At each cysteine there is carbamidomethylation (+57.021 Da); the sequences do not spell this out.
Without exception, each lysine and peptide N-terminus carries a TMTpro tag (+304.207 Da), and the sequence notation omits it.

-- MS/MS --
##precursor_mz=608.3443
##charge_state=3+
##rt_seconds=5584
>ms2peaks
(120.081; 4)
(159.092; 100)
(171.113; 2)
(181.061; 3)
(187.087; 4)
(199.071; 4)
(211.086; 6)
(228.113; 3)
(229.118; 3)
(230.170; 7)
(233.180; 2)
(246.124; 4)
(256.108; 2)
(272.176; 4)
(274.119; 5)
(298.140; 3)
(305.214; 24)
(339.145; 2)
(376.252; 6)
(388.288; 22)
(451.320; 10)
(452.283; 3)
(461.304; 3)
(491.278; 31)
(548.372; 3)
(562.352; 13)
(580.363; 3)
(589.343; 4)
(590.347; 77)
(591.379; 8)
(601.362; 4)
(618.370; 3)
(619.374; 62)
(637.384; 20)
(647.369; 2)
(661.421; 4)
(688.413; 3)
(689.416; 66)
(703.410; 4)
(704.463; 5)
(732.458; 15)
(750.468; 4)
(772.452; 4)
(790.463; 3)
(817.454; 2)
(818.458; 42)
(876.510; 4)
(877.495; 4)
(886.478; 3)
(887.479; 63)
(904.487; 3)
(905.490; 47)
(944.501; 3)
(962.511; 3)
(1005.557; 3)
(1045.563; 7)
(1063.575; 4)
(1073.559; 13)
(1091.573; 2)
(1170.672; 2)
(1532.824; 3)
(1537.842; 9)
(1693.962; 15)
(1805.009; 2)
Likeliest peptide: no confident match
Neutral mass: 1822.011 Da

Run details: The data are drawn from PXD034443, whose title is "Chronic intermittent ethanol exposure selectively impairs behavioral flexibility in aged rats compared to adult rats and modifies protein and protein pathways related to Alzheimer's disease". The sample was prepared from Rattus norvegicus. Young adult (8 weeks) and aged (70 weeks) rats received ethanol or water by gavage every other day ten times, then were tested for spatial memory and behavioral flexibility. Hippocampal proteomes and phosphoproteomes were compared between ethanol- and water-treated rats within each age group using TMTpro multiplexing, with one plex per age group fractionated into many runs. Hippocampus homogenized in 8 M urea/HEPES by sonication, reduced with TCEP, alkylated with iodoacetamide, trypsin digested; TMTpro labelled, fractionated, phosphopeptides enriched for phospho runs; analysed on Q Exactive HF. Sample details: material: hippocampus; time: young adult (8 weeks old at start); tmt mix: ethanol gavage and water gavage rats; fraction: 1. Digestion: trypsin. Instrument | Q Exactive HF.